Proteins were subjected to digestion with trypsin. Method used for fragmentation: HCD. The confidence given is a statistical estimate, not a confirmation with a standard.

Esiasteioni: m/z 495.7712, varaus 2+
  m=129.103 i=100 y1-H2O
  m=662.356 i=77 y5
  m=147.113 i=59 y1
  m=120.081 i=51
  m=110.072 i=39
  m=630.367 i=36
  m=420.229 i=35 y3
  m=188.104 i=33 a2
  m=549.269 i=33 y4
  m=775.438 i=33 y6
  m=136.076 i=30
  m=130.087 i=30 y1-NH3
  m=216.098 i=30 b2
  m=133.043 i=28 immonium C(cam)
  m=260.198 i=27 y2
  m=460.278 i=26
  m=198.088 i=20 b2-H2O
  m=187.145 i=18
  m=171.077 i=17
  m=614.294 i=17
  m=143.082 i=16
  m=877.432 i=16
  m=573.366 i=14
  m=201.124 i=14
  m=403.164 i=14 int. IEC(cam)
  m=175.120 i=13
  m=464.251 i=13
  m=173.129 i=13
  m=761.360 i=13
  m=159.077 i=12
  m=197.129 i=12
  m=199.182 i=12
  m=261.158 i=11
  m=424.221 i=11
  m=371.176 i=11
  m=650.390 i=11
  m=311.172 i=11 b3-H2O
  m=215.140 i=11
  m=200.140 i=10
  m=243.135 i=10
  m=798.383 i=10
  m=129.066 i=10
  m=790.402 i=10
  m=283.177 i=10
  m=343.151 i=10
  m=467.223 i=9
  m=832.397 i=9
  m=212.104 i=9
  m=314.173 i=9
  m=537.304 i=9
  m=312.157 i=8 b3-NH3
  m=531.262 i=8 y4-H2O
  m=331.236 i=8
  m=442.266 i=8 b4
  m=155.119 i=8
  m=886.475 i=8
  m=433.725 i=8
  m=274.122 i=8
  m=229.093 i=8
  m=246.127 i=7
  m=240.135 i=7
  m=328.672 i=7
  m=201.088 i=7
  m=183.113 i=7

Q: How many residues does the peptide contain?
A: It contains 8 residues.

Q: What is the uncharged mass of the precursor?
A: The calculation (m/z − 1.00728) × 2 returns 989.528 Da.

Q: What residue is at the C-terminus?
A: K, lysine.

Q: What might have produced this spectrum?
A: NTIIEC(cam)LK [99%]

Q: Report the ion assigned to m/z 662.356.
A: m/z 662.356 is assigned as y5, that is, the last 5 residues (IECLK), charge 1+.

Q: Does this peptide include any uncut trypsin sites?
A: No site was missed.